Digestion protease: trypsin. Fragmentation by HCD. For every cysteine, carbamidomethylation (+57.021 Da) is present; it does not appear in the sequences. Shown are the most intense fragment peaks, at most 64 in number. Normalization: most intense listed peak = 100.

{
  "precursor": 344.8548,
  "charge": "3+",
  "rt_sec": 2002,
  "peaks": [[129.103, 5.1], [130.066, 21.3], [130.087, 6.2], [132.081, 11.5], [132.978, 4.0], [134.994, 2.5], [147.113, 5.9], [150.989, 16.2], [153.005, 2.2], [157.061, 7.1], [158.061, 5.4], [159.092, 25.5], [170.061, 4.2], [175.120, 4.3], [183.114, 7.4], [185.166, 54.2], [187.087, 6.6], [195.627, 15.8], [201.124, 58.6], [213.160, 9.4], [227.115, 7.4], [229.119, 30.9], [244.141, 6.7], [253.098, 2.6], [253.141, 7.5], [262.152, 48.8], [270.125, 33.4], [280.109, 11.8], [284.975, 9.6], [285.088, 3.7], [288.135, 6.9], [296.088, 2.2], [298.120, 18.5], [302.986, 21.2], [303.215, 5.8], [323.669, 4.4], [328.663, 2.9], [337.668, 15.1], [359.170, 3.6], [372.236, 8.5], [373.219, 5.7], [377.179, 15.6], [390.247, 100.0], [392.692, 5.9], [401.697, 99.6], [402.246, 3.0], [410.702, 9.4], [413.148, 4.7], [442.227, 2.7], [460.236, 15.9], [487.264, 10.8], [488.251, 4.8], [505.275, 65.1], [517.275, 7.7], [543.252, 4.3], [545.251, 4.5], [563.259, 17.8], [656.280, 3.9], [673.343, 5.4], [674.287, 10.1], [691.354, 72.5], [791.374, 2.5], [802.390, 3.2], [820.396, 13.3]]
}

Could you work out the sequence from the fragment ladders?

The precursor at m/z 344.8548, charge 3+, has a neutral mass of 1031.543 Da.

We read the y series from the C-terminus, starting from water plus a proton (19.018):
y1 147.113: +128.095 = K
y2 303.215: +156.102 = R
y3 390.247: +87.032 = S
y4 505.275: +115.028 = D
y5 691.354: +186.079 = W
y6 820.396: +129.042 = E
Spacing between the final y ion and MH+: 212.15 = possibly L/I + V

These singly charged ions give only part of the sequence: <212.15>EWDSRK.

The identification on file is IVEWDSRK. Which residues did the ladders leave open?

- IV: calculated 212.152, observed 212.15
The whole peptide comes to 1031.540 Da, against 1031.543 measured.

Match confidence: firm, 99%
Fragment matches: {"129.103": "y1-H2O", "130.087": "y1-NH3", "147.113": "y1", "159.092": "imm. W", "185.166": "a2", "195.627": "y3++", "201.124": "int. VE-CO", "213.160": "b2", "229.119": "int. VE", "244.141": "int. SR", "253.141": "y4++", "303.215": "y2", "337.668": "y5-NH3++", "359.170": "int. DSR", "372.236": "y3-H2O", "373.219": "y3-NH3", "390.247": "y3", "401.697": "y6-H2O++", "410.702": "y6++", "460.236": "y7++", "487.264": "y4-H2O", "488.251": "y4-NH3", "505.275": "y4", "545.251": "int. WDSR", "673.343": "y5-H2O", "691.354": "y5", "802.390": "y6-H2O", "820.396": "y6"}